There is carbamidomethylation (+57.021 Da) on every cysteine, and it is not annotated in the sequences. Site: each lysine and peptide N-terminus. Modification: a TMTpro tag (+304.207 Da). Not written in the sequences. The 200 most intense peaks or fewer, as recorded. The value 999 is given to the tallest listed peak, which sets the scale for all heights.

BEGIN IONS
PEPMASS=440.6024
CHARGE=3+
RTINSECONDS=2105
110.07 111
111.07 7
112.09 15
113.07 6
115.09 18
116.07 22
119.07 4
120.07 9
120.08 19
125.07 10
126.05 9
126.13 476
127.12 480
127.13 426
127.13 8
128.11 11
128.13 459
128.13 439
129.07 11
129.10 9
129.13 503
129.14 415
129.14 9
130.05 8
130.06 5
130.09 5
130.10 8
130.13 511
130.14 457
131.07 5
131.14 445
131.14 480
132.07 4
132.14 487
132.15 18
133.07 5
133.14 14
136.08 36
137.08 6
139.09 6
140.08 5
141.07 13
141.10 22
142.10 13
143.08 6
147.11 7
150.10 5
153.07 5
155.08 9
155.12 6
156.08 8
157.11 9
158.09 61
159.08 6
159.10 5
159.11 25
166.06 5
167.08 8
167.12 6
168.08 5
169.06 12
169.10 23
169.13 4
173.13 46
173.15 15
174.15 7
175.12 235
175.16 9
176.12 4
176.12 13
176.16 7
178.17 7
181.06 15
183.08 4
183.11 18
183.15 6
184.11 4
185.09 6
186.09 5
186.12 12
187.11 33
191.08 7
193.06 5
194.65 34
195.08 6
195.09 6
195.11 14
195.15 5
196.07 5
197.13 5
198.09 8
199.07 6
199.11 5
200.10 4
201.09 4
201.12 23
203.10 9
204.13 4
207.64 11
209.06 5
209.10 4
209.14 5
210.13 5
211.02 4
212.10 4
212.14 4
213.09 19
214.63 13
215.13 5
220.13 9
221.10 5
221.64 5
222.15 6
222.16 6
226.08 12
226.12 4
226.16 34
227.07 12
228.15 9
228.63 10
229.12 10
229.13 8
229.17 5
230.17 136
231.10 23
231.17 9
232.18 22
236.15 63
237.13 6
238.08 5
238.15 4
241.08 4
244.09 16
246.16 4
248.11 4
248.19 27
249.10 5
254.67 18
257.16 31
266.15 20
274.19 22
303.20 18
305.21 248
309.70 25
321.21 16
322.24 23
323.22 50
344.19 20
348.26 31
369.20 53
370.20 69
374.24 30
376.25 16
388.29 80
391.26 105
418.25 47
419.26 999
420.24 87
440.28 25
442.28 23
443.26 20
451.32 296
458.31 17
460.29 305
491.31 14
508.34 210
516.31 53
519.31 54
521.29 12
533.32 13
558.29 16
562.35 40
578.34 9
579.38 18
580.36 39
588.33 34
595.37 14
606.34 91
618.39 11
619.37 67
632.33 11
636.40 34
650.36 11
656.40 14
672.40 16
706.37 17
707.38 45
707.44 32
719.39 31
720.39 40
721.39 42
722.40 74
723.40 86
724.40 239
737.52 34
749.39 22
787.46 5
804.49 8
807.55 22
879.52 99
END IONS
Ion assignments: y1 +K (451.32) | y1(2+) (226.16) | y2 +G (508.34) | y2(2+) (254.67) | y3 +Q (636.40) | y4 +A (707.44) | y5 +P (804.49) | b1 +N (419.26) | b2 +P (516.31) | y2-NH3 (491.31) | y3-H2O (618.39) | y3-NH3 (619.37) | y5-NH3 (787.46) | a1 (391.26) | PPA internal (266.15) | tag ion (305.21) | reporter ion (126.13) | reporter ion (127.12) | reporter ion (127.13) | reporter ion (127.13) | reporter ion (128.13) | reporter ion (128.13) | reporter ion (129.13) | reporter ion (129.14) | reporter ion (129.14) | reporter ion (130.13) | reporter ion (130.14) | reporter ion (131.14) | reporter ion (131.14) | reporter ion (132.14) | reporter ion (132.15) | reporter ion (133.14)
Interpretation: NPPAQGK
Chance of being right: 0.99
Error: -0.0 ppm; Share of listed intensity explained: 67%; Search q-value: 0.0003; Precursor neutral mass: 1318.785 Da; Residues whose order the peaks leave open: none

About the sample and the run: The biological material was derived from Mus musculus. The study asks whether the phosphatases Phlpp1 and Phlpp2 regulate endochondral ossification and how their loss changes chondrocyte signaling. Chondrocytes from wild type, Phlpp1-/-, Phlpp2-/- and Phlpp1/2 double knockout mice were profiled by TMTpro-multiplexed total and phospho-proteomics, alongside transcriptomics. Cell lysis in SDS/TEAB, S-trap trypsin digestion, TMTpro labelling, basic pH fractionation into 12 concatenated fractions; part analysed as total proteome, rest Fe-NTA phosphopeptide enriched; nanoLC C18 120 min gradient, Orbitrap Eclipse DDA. Experimental condition: material: chondrocytes; extract: total protein (unenriched); fraction: 06. The peptides result from digestion with trypsin.